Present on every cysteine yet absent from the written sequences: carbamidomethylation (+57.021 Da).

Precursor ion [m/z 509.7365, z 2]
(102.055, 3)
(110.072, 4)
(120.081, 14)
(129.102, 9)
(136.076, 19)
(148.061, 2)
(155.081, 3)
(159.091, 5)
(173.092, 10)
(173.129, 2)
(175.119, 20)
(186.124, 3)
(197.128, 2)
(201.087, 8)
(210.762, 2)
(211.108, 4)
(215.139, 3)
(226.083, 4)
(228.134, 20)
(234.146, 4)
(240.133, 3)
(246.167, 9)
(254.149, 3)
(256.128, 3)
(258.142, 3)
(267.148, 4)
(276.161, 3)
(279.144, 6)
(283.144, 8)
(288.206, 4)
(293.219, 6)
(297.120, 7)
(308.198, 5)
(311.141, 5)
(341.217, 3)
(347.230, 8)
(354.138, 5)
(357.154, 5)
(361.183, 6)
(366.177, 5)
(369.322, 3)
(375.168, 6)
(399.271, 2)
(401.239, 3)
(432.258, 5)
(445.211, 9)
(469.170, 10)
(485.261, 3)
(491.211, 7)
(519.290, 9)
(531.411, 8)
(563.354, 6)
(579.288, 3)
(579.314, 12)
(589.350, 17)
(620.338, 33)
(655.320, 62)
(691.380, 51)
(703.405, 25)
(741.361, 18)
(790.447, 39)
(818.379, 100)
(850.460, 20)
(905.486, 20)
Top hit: AEYFFADR (good, 85%); alternatively anything else (speculative, 15%)
Chemical formula: C48H63N11O14
Error: +2.8 ppm
Explained intensity: 34%
Bonds covered: 4 of 7
Organism: Chlamydomonas reinhardtii
What each peak is: 175.119 = y1+; 361.183 = y3+; 655.320 = y5+; 818.379 = y6+; 201.087 = b2+; 173.092 = a2+; 102.055 = immonium E; 120.081 = immonium F; 136.076 = immonium Y

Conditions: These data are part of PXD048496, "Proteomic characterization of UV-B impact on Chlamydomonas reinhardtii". Species sampled: Chlamydomonas reinhardtii. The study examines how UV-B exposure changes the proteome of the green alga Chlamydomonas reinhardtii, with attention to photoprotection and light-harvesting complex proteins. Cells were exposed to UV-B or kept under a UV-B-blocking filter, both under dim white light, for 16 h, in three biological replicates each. Peptides were generated by digestion with trypsin. Instrument for these spectra: Q Exactive HF.